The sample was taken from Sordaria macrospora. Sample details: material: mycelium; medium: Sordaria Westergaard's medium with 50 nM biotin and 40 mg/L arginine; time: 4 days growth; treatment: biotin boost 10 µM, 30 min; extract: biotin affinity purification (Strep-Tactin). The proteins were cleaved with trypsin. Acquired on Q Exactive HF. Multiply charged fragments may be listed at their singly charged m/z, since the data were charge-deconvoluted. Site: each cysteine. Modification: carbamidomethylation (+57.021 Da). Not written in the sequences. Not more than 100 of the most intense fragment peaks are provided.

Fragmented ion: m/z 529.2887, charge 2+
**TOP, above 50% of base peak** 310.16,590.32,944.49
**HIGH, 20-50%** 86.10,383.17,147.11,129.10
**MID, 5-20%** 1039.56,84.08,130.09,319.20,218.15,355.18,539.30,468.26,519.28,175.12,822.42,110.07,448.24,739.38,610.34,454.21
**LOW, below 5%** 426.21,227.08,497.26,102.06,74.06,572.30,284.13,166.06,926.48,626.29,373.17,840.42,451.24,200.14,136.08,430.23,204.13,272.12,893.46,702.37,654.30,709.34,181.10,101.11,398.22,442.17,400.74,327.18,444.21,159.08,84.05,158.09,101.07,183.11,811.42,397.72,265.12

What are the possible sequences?
IK[Biotin]AAETAK
Posterior probability: 90%
Close rivals: nothing close

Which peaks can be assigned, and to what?
Imm-T at 74.06 | Imm-E-H2O at 84.05 | Imm-K-NH3 at 84.08 | Imm-L/I at 86.10 | Imm-K at 101.11 | Imm-E at 102.06 | y1-H2O+ at 129.10 | y1-NH3+ at 130.09 | y1+ at 147.11 | y2-H2O+ at 200.14 | y2+ at 218.15 | int. AAE at 272.12 | y3+ at 319.20 | int. AAET at 373.17 | y4-H2O+ at 430.23 | y4+ at 448.24 | b2-NH3+ at 451.24 | b2+ at 468.26 | int. K[Biotin]AA at 497.26 | y5+ at 519.28 | b3+ at 539.30 | y6-H2O+ at 572.30 | y6+ at 590.32 | b4+ at 610.34 | int. K[Biotin]AAE at 626.29 | b5+ at 739.38 | b6-H2O+ at 822.42 | b6+ at 840.42 | b7-H2O+ at 893.46 | y7-H2O+ at 926.48 | y7+ at 944.49

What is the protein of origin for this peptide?
Dienelactone hydrolase domain-containing protein (SMACR_06577, A0A8S8ZXI1), residues 167 to 174.

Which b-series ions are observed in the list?
b2, b3, b4, b5 and b6.